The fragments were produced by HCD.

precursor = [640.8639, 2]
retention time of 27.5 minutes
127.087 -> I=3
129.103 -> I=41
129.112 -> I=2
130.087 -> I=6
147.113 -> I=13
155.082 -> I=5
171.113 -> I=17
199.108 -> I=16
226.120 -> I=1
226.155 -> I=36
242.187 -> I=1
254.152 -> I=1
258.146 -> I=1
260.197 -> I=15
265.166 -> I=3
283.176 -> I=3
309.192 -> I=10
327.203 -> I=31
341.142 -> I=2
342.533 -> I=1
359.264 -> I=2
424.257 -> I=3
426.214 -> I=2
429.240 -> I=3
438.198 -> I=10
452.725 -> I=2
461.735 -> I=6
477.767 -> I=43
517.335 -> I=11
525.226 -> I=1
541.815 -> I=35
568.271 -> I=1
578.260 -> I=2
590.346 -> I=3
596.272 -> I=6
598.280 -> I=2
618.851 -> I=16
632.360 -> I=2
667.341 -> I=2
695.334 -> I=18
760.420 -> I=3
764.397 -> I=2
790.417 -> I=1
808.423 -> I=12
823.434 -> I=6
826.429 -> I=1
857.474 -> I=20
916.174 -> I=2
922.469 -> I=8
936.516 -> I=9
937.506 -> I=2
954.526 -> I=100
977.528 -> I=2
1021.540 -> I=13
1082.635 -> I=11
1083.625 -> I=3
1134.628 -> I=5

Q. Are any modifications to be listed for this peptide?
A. Modifications to report: none.

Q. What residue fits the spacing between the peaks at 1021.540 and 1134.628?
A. Subtraction gives 113.088, which matches the residue mass of leucine or isoleucine (L/I) (113.084).

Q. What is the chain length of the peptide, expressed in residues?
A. 12 residues in total.

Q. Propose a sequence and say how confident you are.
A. TPKPPQDSAVIK - 99%

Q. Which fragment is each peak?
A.
  954.526 y9
  477.767 y9^2+
  129.103 y1-18
  226.155 internal PK
  541.815 y10^2+
  327.203 b3
  857.474 y8
  171.113 a2
  199.108 b2
  260.197 y2
  1021.540 b10
  147.113 y1
  517.335 y5
  438.198 internal PPQD
  309.192 b3-18
  936.516 y9-18
  922.469 b9
  130.087 y1-17
  596.272 internal PPQDSA
  461.735 b9^2+
  1134.628 b11
  590.346 y11^2+
  760.420 y7
  429.240 y8^2+
  424.257 b4
  632.360 y6
  764.397 b7
  598.280 internal PQDSAV
  359.264 y3
  426.214 b8^2+
  937.506 y9-17
  452.725 b9-18^2+
  258.146 internal SAV
  226.120 internal PQ
  242.187 y2-18

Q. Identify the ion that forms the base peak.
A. Peak at m/z 954.526, assigned y9: the last 9 residues (PPQDSAVIK), charge 1+.

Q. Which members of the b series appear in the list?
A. b2, b3, b4, b7, b8, b9, b10 and b11.